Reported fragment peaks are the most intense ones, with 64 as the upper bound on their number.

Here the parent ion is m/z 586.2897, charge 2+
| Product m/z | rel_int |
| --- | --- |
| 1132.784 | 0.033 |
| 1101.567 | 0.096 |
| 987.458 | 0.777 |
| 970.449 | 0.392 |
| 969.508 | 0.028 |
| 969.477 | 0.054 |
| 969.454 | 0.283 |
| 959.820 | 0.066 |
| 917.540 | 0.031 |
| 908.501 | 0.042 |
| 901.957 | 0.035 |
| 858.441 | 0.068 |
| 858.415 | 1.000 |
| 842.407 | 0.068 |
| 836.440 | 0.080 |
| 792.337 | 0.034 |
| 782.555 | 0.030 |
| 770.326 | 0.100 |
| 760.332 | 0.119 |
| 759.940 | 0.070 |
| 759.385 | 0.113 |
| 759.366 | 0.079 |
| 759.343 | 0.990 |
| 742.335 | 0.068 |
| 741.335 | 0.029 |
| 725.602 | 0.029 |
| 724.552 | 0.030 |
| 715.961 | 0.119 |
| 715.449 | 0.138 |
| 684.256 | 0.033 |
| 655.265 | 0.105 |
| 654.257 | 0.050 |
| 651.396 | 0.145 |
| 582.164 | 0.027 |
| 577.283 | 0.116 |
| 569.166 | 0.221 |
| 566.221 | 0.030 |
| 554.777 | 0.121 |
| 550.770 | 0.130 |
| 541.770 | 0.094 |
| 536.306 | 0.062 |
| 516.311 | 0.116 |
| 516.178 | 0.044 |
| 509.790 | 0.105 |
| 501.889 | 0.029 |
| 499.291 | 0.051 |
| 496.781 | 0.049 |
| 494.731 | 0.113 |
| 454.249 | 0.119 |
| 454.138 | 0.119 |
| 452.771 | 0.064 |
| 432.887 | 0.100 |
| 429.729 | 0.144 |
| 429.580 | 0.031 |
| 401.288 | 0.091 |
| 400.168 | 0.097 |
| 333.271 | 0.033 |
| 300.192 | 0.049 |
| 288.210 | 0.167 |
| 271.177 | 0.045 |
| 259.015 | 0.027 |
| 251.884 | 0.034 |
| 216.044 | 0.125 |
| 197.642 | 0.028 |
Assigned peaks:
- 401.29: y3
- 516.31: y4
- 759.34: y5
- 858.42: y6
- 987.46: y7
- 550.77: y8 2+
- 271.18: y2-NH3
- 499.29: y4-NH3
- 741.34: y5-H2O
- 969.45: y7-H2O
- 541.77: y8-H2O 2+
- 577.28: precursor-H2O 2+
- 216.04: imm Y(ph)
Assignment: ALEVY(ph)DLIR
Probability correct: 0.99
Other contenders: none found
PTMs: phosphorylation on Y5
Bonds covered: 6 of 8
From protein: Cytosolic iron-sulfur assembly component 2A (CIAO2A, Q9H5X1)
Position in protein: 37-45
Organism: Homo sapiens
Precursor neutral mass: 1170.565 Da

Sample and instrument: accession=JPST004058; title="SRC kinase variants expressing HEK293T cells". The sample is from Homo sapiens. Experimental condition: strain: HEK293T; material: cell lysate; extract: TiO2 phosphopeptide enrichment. Digested with trypsin.